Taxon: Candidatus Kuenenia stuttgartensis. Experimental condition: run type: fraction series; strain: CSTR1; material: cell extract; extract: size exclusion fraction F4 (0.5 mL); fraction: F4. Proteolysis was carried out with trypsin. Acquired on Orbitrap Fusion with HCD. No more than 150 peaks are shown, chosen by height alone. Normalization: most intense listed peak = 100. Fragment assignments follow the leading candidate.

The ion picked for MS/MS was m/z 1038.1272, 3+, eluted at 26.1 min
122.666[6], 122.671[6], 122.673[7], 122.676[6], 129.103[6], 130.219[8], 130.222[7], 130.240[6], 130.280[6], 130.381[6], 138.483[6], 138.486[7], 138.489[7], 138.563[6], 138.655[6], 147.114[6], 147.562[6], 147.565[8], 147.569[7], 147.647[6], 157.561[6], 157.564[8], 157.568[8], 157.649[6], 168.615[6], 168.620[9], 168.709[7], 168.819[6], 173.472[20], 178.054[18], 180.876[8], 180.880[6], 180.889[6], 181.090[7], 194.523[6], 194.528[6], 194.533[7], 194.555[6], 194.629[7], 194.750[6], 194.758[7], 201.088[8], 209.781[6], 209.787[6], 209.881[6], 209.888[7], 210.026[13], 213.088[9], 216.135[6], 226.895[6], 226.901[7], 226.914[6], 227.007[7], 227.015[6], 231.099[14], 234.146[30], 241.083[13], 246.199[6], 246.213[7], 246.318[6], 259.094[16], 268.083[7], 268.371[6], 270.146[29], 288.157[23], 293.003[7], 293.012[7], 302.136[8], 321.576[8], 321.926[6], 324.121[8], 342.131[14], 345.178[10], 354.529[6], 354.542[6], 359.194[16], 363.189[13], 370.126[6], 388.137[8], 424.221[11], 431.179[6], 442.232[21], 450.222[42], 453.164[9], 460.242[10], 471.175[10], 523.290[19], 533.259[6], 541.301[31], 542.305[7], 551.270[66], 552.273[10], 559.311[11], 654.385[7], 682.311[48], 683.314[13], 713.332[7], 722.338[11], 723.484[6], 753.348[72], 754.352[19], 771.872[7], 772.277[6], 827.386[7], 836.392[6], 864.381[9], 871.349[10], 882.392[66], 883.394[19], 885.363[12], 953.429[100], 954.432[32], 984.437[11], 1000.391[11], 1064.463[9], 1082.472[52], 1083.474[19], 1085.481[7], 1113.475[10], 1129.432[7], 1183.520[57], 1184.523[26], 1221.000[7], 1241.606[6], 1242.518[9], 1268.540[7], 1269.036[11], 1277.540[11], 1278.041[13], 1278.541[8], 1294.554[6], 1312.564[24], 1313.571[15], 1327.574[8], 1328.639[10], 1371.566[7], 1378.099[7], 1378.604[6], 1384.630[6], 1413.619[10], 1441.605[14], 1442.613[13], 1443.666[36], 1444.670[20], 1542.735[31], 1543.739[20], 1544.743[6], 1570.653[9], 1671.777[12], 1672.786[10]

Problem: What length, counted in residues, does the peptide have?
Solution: The peptide has 29 residues.

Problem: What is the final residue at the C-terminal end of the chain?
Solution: It is lysine (K).

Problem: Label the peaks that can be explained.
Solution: 953.429 (y9+), 753.348 (y7+), 882.392 (y8+), 551.270 (y5+), 1183.520 (y11+), 1082.472 (y10+), 682.311 (y6+), 450.222 (y4+), 1443.666 (b14+), 954.432 (y9+ M+1), 541.301 (b6-H2O+), 1542.735 (b15+), 234.146 (y2+), 270.146 (b3-H2O+), 1184.523 (y11+ M+1), 1312.564 (y12+), 288.157 (b3+), 442.232 (b5-H2O+), 1444.670 (b14+ M+1), 1543.739 (b15+ M+1), 754.352 (y7+ M+1), 883.394 (y8+ M+1), 1083.474 (y10+ M+1), 259.094 (int. EE), 359.194 (b4+), 1313.571 (y12+ M+1), 1441.605 (y13+), 231.099 (int. ET), 241.083 (int. EE-H2O), 1278.041 (y23++ M+1), 683.314 (y6+ M+1), 1442.613 (y13+ M+1), 363.189 (y3+), 1671.777 (b16+), 1277.540 (y23++), 722.338 (b14++), 1269.036 (y23-H2O++ M+1), 559.311 (b6+), 1672.786 (b16+ M+1), 345.178 (y3-H2O+), 552.273 (y5+ M+1), 1328.639 (b13+), 460.242 (b5+), 213.088 (int. ET-H2O), 1570.653 (y14+), 864.381 (y8-H2O+), 1064.463 (y10-H2O+), 1278.541 (y23++ M+2), 388.137 (int. EEE), 201.088 (int. EA), 302.136 (int. SDV), 654.385 (b7-H2O+), 1268.540 (y23-H2O++), 713.332 (b14-H2O++), 1221.000 (y22++), 827.386 (b16-H2O++), 771.872 (b15++), 542.305 (b6-H2O+ M+1), 1241.606 (b12+), 216.135 (y2-H2O+), 533.259 (y5-H2O+), 836.392 (b16++), 147.114 (y1+), 1544.743 (b15+ M+2), 1294.554 (y12-H2O+), 431.179 (int. SDVE), 370.126 (int. EEE-H2O), 129.103 (y1-H2O+)

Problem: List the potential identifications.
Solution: SSIATVLETSHDSDVEEETEAEAMTSESK 99%

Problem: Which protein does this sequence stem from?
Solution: Sec translocon accessory complex subunit YajC (KsCSTR_05340, Q1Q040, Kuenenia stuttgartiensis), residues 92 to 120.